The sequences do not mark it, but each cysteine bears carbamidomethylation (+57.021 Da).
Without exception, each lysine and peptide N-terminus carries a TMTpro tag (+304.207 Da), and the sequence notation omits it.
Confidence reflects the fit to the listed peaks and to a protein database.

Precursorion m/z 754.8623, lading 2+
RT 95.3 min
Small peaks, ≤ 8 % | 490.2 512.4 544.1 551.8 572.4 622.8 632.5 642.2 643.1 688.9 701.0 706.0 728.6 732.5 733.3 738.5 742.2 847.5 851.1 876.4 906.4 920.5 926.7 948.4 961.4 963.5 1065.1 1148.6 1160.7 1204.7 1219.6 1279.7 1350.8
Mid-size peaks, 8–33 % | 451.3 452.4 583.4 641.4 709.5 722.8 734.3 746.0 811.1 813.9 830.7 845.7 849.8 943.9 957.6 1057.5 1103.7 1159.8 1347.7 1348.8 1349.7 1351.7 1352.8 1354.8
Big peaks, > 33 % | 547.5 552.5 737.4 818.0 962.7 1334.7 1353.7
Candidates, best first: {"FMYTDWADR": "almost certain, 99%"}
Molecular formula: C63[13C]7H98N14[15N]2O19S; Intensity explained: 34%; Bond coverage: 7 of 8; Order not shown by the fragments: Y3-T4
Peak annotations:
b1	452.4
y4	547.5
b2	583.4
b3-H2O	728.6
p-H2O++	746.0
b4	847.5
y7	926.7
b5	962.7
b5 13C	963.5
y8	1057.5
b6	1148.6
b7	1219.6
b8	1334.7

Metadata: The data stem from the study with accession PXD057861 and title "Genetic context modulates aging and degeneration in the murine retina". The analysed material came from Mus musculus. Sample conditions: material: retina; mixed conditions: nine mouse strains at 4, 12 and 18 months, both sexes, plus pooled carrier channel. The digesting enzyme was trypsin. Precursors were fragmented using CID; instrument: Orbitrap Eclipse. The fragment scans are low resolution (about ±0.5 m/z).